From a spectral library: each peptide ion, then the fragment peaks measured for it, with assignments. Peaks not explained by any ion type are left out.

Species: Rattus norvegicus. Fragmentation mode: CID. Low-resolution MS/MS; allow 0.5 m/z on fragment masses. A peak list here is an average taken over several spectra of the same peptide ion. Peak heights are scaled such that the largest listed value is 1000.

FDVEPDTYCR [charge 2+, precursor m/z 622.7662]
mz=263.2, intensity=49, annotation=b2
mz=344.2, intensity=30, annotation=b3-H2O
mz=362.1, intensity=56, annotation=b3
mz=441.2, intensity=31, annotation=y3
mz=463.2, intensity=53, annotation=a4
mz=473.1, intensity=40, annotation=b4-H2O
mz=491.3, intensity=293, annotation=b4
mz=570.3, intensity=25, annotation=b5-H2O
mz=754.3, intensity=1000, annotation=y6
mz=755.3, intensity=26, annotation=y6+i
mz=883.3, intensity=267, annotation=y7
mz=982.4, intensity=196, annotation=y8
Reliability: 99%